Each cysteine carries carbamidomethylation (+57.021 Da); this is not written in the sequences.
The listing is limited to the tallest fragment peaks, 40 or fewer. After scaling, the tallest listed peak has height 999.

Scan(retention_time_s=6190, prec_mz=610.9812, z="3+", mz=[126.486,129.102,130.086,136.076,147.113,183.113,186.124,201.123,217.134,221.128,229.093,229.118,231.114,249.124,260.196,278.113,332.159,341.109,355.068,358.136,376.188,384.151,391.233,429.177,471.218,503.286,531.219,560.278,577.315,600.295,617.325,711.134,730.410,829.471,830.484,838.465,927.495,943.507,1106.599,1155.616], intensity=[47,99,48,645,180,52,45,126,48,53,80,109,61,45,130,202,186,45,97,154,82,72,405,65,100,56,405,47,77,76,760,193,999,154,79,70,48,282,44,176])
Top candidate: LDFTTFYNVINNELK (secure)
Molecular formula: C85H127N19O26; Mass error: +1.0 ppm; Share of listed intensity explained: 68%; Protein match: aldehyde dehydrogenase (NAD(+)) (SMACR_07270, A0A8S8ZUA3); Location: 9-23; Order not fixed by the main ion series: L1-D2, T4-F6, N12-E13
Peaks accounted for: 129.10 (y1-H2O), 130.09 (y1-NH3), 136.08 (imm Y), 147.11 (y1), 201.12 (a2), 221.13 (int(FT-CO)), 229.09 (int(NN)), 229.12 (b2), 231.11 (int(FT-H2O)), 249.12 (int(FT)), 260.20 (y2), 278.11 (int(YN)), 358.14 (int(NNE)), 376.19 (b3), 471.22 (int(INNE)), 503.29 (y4), 560.28 (b5-H2O), 600.30 (y5-NH3), 617.33 (y5), 730.41 (y6), 829.47 (y7), 943.51 (y8), 1106.60 (y9)

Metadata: Organism: Sordaria macrospora. Experimental condition: strain: R19027 (wild type); genotype: wild type; genome: PRJNA391581; material: mycelium; time: 7 days; medium: BMM liquid medium; method: trypsin digestion, pH 8. Enzyme: trypsin.